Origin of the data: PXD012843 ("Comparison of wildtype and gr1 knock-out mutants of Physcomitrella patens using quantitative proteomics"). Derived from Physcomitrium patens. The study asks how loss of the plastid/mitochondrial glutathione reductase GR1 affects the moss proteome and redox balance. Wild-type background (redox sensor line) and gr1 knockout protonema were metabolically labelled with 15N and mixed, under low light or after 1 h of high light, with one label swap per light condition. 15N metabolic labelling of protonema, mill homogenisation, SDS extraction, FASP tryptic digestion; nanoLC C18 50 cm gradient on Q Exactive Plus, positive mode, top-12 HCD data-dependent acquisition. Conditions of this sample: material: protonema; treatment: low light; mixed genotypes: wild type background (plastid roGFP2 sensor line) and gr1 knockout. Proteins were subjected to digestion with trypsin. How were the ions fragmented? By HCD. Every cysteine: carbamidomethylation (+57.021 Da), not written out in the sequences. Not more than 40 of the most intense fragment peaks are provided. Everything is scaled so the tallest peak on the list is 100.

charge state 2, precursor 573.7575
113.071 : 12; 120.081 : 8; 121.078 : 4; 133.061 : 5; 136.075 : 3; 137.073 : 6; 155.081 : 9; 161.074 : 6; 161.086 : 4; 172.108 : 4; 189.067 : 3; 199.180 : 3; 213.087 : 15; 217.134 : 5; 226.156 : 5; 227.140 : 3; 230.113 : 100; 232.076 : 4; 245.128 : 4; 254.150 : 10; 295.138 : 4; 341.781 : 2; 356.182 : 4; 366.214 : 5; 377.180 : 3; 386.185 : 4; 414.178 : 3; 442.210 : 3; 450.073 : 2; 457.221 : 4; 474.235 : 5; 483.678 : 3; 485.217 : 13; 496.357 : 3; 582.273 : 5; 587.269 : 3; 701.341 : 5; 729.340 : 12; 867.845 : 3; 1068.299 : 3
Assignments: imm F at 120.081, y1 at 133.061, int. PG at 155.081, a2 at 161.074, b2 at 189.067, y2-17 at 213.087, int. PF-28 at 217.134, y2 at 230.113, int. CA at 232.076, int. PF at 245.128, int. PGV at 254.150, y3 at 377.180, int. PGVC at 414.178, b5 at 442.210, y4 at 474.235, int. PGVCA at 485.217, int. PGVCAP at 582.273
Assignment: GMPGVCAPFPN 0.99
Elemental formula: C50H75N13O14S2
Calculated monoisotopic mass: 1145.4998 Da
Error: +0.6 ppm
Intensity explained: 66%
Cleavages seen: 6 of 10
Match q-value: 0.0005
Source protein: Chlorophyll a-b binding protein, chloroplastic (LOC112286823, A9TED6)
Position in protein: 58-68
Taxon: Physcomitrium patens
Cleavage: one end was not made by the enzyme
Stretches of unproven order: G1-M2, P3-V5, C6-A7